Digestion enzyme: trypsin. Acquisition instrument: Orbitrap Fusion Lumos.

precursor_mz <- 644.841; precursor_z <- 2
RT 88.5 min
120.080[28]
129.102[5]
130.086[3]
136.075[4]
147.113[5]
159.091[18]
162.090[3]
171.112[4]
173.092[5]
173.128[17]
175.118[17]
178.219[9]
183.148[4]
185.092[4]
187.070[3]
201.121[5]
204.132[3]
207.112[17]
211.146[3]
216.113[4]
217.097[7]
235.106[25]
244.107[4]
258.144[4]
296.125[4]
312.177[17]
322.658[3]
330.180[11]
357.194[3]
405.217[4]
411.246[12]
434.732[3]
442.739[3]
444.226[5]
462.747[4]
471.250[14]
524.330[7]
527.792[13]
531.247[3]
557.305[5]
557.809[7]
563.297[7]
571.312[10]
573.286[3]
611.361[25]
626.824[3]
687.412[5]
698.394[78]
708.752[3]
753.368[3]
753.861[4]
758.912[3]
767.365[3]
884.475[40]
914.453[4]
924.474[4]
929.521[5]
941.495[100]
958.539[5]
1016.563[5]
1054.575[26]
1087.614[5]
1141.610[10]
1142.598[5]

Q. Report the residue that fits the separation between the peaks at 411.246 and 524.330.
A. For a gap of 113.084, the match is leucine or isoleucine (L/I), with residue mass 113.084.

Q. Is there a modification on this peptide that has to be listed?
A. No modifications to list.

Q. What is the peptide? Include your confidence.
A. FSLGWSSLVHR
ID confidence: 99%

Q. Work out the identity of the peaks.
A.
175.118: y1
312.177: y2
411.246: y3
524.330: y4
611.361: y5
698.394: y6
884.475: y7
442.739: y7++
941.495: y8
471.250: y8++
1054.575: y9
527.792: y9++
1141.610: y10
571.312: y10++
235.106: b2
405.217: b4
924.474: y8-NH3
217.097: b2-H2O
330.180: b3-H2O
573.286: b5-H2O
207.112: a2
171.112: internal-LG
173.128: internal-SL-CO
201.121: internal-SL
216.113: internal-GW-CO
244.107: internal-GW
258.144: internal-SLG
357.194: internal-LGW
444.226: internal-SLGW
120.080: F immonium
159.091: W immonium

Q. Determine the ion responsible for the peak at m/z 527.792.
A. The ion observed at m/z 527.792 is y9++. It represents the last 9 residues (LGWSSLVHR), charge 2+.